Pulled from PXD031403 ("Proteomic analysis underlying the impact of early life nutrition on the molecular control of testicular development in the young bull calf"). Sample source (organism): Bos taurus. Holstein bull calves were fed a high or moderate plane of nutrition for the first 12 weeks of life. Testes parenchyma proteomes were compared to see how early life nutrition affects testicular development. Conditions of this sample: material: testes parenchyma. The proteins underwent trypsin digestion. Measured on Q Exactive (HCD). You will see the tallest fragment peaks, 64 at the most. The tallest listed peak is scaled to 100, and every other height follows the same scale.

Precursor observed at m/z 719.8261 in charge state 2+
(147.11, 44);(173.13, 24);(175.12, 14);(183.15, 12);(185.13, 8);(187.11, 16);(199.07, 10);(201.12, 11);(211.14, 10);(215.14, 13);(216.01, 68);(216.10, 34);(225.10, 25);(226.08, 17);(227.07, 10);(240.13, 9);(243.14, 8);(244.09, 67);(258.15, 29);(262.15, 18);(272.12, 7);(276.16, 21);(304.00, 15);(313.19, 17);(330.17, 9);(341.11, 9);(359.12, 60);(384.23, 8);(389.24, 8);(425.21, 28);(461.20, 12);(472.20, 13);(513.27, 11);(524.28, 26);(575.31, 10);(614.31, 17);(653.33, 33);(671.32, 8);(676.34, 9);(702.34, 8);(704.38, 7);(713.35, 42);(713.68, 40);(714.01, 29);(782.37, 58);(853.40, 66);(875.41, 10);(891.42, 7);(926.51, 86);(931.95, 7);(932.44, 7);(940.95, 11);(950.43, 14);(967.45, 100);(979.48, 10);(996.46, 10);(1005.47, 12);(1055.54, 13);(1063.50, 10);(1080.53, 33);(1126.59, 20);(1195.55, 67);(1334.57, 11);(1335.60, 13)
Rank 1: NEDLNAEEVYSR - secure
Modified residues: none
Theoretical neutral mass: 1437.6372 Da
Explained intensity: 46%
From protein: Lanosterol 14-alpha demethylase (CYP51A1, Q4PJW3)
Taxon: Bos taurus
Residues whose order the peaks leave open: N1-E2
Interpreted peaks: 175.12 y1, 262.15 y2, 425.21 y3, 524.28 y4, 653.33 y5, 782.37 y6, 853.40 y7, 967.45 y8, 1080.53 y9, 1195.55 y10, 244.09 b2, 359.12 b3, 472.20 b4, 950.43 y8-NH3, 1063.50 y9-NH3, 226.08 b2-H2O, 227.07 b2-NH3, 341.11 b3-H2O, 216.10 a2